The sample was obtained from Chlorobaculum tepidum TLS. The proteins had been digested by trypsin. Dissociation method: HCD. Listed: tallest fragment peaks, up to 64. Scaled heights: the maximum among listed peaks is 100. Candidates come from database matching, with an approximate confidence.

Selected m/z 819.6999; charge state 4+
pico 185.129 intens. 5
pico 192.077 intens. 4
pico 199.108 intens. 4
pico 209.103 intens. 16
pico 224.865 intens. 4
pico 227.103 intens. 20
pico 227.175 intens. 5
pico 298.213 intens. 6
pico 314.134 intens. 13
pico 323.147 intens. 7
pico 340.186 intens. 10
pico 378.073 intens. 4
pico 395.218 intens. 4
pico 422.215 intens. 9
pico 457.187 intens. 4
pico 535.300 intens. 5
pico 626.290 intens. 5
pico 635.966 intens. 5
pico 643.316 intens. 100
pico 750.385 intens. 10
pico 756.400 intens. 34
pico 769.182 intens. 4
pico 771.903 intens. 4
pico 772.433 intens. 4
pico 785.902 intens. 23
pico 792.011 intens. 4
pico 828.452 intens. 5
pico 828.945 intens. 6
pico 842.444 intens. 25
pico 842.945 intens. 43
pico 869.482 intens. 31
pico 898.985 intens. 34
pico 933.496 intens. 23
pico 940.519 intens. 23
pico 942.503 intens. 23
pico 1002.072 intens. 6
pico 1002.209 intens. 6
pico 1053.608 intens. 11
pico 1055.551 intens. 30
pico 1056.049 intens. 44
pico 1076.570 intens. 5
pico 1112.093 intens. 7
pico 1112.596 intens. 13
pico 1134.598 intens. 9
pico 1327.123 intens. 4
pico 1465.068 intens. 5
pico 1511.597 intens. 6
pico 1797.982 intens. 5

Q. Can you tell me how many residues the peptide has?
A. 31 residues long.

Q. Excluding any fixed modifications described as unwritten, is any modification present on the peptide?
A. No, none to report.

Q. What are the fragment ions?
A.
- int. AL, 185.129
- int. PE-CO, 199.108
- b(2), 209.103
- int. PE, 227.103
- int. LI, 227.175
- int. ALI, 298.213
- int. SPE, 314.134
- b(3), 323.147
- int. PEI, 340.186
- b(4), 422.215
- b(5), 535.300
- y(6)-NH3, 626.290
- y(6), 643.316
- b(7), 750.385
- y(7), 756.400
- b(15)++, 785.902
- b(16)++, 842.444
- b(16)++ 13C, 842.945
- y(8), 869.482
- b(17)++, 898.985
- b(18)-H2O++, 933.496
- y(9), 940.519
- b(18)++, 942.503
- y(10), 1053.608
- b(20)++, 1055.551
- b(20)++ 13C, 1056.049
- b(21)++, 1112.093
- b(21)++ 13C, 1112.596
- b(11), 1134.598

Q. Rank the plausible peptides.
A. AHNVLQSADVVLHDALISPEILALLPNGAER [firm, 99%]